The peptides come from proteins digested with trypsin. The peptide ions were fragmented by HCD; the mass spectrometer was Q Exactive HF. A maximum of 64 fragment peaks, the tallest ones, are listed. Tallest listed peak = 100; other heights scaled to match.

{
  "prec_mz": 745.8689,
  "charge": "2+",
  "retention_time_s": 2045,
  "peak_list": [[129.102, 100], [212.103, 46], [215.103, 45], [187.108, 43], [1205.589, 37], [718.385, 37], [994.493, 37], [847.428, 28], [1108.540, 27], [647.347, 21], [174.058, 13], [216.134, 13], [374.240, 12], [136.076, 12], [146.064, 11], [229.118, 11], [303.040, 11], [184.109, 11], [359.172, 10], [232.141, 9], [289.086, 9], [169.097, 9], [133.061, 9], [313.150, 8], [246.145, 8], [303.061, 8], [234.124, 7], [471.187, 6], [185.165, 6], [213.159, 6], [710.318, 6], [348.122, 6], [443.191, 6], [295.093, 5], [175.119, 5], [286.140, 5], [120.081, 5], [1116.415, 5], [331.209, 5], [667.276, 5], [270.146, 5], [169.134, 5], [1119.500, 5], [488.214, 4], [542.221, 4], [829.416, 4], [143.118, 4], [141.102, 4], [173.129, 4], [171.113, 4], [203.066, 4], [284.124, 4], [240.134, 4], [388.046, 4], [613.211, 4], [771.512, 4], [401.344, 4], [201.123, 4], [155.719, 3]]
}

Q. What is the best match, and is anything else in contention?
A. DVAPNFEANTTVGR
Conf.: high, 99%
Competing matches: n/a

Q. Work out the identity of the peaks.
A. immonium F 120.081, int(AP-CO) 141.102, int(VA-CO) 143.118, int(AP) 169.097, int(VA) 171.113, int(TV-CO) 173.129, y1 175.119, int(PN-CO) 184.109, a2 187.108, int(TV) 201.123, int(PN) 212.103, b2 215.103, y2 232.141, b3 286.140, y3 331.209, int(PNF) 359.172, int(PNFE) 488.214, y6 647.347, y7 718.385, y8-H2O 829.416, y8 847.428, y9 994.493, y10 1108.540, y11 1205.589